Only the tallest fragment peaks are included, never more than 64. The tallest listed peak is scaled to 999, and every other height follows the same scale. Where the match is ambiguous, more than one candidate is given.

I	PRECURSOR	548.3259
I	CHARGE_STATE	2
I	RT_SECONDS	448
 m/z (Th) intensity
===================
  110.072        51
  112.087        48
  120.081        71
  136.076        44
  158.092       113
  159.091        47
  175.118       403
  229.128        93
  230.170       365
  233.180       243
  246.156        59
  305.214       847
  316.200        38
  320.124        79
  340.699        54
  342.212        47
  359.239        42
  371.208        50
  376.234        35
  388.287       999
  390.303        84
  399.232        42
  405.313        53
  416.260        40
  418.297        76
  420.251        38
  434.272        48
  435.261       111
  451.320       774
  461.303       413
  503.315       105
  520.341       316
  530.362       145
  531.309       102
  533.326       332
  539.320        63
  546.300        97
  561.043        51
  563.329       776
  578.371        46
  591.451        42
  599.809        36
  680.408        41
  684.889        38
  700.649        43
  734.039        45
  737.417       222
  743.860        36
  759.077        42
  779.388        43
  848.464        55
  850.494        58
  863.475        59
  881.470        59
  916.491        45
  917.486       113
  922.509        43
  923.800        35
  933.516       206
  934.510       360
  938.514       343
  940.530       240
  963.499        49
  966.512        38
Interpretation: [TMTpro]-IDFGLAR - likely, 65%; or [TMTpro]-LDFGLAR - unlikely, 35%
These differ only by I and L, which have the same mass.
Precursor neutral mass: 1094.637 Da
Ions assigned for the first candidate:
175.118	y1
246.156	y2
359.239	y3
416.260	y4
563.329	y5
418.297	b1
533.326	b2
737.417	b4
850.494	b5
158.092	y1-NH3
229.128	y2-NH3
342.212	y3-NH3
399.232	y4-NH3
546.300	y5-NH3
390.303	a1
539.320	prec-H2O++
320.124	internal DFG
112.087	R-NH3 immonium
120.081	F immonium
305.214	intact tag

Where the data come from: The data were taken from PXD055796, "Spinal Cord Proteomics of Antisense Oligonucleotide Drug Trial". In terms of species, the sample is from Homo sapiens. Sample details: run type: fraction series; material: spinal cord tissue; extract: high-pH reversed-phase peptide fraction; fraction: 06. Proteins were subjected to digestion with trypsin. Instrument and fragmentation method: Orbitrap Astral, HCD.